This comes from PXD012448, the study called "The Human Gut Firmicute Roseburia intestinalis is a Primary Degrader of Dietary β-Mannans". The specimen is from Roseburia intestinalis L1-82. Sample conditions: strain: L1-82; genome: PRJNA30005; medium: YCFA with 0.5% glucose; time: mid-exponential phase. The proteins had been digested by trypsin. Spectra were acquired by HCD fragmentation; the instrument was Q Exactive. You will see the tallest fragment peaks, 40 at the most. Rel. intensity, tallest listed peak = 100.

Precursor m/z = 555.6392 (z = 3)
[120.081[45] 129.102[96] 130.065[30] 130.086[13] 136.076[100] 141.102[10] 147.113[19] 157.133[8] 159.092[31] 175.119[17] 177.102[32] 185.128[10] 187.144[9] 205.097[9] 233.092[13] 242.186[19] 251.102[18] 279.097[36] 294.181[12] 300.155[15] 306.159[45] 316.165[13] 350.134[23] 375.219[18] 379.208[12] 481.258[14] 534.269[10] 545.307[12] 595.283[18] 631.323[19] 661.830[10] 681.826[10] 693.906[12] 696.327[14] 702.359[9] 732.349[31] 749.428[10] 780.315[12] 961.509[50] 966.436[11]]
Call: YDAILKPDGRLEFK (99%)
Modified residues: none; Formula: C77H121N19O22; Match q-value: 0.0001; Residues the ladder does not order: Y1-D2, P7-D8, G9-E12
Identified fragments:
mz,ion
136.08,immonium Y
129.10,y1-H2O
961.51,y8
120.08,immonium F
279.10,b2
350.13,b3
242.19,int(LK)
147.11,y1
251.10,a2
375.22,y6 2+
300.16,int(DAI)
481.26,y8 2+
130.09,y1-NH3
693.91,y12 2+
545.31,y9 2+
294.18,y2
749.43,y6
185.13,int(AI)
157.13,int(AI-CO)
Probably mixed in: GFTYREPDAPLDMR, charge 3, m/z 556.60; its peaks: y1 175.12, b2 205.10, y2 306.16, y4 534.27, y5 631.32, y6 702.36, b8 966.44